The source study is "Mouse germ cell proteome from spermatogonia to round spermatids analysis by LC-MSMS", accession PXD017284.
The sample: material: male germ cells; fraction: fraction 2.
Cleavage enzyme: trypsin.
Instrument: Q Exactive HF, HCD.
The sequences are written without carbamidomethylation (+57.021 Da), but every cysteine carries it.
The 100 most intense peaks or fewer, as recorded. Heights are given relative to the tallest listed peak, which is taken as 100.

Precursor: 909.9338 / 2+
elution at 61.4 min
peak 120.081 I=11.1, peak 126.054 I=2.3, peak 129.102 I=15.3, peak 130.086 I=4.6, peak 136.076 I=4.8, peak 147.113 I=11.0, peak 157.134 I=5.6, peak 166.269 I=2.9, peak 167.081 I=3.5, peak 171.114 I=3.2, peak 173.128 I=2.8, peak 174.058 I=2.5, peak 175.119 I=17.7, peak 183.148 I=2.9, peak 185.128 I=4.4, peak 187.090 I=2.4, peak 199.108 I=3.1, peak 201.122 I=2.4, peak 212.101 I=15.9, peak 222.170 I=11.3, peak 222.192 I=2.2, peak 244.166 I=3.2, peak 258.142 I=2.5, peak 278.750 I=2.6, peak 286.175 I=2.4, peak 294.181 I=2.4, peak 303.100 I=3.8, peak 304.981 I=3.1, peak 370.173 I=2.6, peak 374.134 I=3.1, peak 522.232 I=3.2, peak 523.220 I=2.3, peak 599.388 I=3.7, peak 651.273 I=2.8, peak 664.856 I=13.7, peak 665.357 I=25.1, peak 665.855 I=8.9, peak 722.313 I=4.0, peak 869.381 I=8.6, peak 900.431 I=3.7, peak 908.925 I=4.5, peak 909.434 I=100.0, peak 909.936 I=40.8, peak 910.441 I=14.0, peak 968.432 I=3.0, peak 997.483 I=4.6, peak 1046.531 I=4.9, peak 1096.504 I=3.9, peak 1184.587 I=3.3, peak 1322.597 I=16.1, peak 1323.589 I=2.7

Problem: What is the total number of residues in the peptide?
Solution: Length: 16 residues.

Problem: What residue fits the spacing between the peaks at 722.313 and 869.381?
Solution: The distance between the peaks is 147.068, which fits the residue mass of phenylalanine (F), 147.068.

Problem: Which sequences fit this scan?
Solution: AITPNPEQVFAECSQK - 99%

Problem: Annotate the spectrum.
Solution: 909.94: prec++, 1322.60: y11, 129.10: y1-H2O, 910.44: prec++ isotope, 120.08: immonium F, 147.11: y1, 869.38: y7, 157.13: a2, 130.09: y1-NH3, 185.13: b2, 722.31: y6, 1096.50: y9, 522.23: y4, 651.27: y5, 1323.59: y11 isotope, 258.14: y2-NH3, 286.18: b3

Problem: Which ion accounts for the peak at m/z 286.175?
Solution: The peak at m/z 286.175 is the ion b3, which here means the first 3 residues (AIT), charge 1+.